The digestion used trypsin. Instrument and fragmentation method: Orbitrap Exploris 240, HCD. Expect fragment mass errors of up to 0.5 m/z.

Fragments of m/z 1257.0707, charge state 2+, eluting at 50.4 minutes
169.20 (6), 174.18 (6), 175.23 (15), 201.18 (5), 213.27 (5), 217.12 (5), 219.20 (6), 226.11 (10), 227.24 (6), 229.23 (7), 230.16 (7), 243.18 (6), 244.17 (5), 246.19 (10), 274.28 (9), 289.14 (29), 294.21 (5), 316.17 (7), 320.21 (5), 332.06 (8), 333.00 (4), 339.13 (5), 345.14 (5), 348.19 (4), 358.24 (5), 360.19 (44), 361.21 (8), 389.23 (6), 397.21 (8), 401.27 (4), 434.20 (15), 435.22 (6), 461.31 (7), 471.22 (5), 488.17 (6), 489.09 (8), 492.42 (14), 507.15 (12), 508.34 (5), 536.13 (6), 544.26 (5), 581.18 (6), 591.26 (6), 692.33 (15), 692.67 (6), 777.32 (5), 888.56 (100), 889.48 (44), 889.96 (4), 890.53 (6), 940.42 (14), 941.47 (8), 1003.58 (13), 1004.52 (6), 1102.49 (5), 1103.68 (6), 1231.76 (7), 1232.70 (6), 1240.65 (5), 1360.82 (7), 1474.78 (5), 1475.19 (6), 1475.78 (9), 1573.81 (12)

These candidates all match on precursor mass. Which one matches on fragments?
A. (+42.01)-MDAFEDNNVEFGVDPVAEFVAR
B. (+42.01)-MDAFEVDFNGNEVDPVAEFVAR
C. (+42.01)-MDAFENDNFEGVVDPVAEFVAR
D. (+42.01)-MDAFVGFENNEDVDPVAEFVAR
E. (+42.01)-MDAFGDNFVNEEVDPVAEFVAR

It's E: (+42.01)-MDAFGDNFVNEEVDPVAEFVAR. Matched fragment ions of the b and y series: 12 for A, 14 for B, 12 for C, 12 for D and 17 for E.

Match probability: 99%
Matched peaks: [(888.56, "y8"), (889.48, "y8 isotope"), (360.19, "b3"), (289.14, "b2"), (175.23, "y1"), (692.33, "y6"), (940.42, "b8"), (492.42, "y4"), (1003.58, "y9"), (1573.81, "y14"), (507.15, "b4"), (246.19, "y2"), (361.21, "b3 isotope"), (941.47, "b8 isotope"), (229.23, "y2-NH3"), (1231.76, "y11"), (1360.82, "y12"), (174.18, "b1"), (1004.52, "y9 isotope"), (1232.70, "y11 isotope"), (508.34, "b4 isotope"), (345.14, "y3"), (1474.78, "y13")]